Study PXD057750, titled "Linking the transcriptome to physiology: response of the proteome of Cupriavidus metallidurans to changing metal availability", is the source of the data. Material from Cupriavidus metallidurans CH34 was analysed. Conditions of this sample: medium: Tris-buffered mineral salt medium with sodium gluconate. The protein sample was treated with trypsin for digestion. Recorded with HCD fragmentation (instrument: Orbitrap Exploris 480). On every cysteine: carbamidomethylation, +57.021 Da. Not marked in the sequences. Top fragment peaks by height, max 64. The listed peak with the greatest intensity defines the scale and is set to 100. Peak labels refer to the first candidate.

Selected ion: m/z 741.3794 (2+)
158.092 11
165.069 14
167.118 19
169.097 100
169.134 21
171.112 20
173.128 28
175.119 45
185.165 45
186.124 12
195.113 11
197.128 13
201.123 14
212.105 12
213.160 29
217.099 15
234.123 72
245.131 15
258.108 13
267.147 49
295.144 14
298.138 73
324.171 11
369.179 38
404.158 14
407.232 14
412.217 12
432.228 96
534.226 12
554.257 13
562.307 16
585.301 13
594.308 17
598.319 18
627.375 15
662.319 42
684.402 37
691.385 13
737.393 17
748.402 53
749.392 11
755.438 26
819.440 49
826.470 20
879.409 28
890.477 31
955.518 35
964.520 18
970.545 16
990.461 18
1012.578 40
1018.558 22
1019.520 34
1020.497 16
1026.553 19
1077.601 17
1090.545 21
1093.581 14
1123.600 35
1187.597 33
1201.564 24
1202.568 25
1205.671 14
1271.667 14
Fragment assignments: 407.23 y3; 691.39 y6; 748.40 y7; 819.44 y8; 890.48 y9; 1019.52 y10; 594.31 y12++; 295.14 b2; 684.40 y7-CH4SO; 755.44 y8-CH4SO; 955.52 y10-CH4SO; 1026.55 y11-CH4SO; 562.31 y12-CH4SO++; 585.30 y12-H2O++; 267.15 a2; 298.14 int PAE; 369.18 int PAEA
Best hit: FFPAEAAGGVQM[+15.9949]LK (99%)
PTMs: oxidation on M12 | Monoisotopic mass: 1480.7384 Da | Intensity explained: 32% | Backbone bonds with an ion: 7 of 13 | Taxon: Cupriavidus metallidurans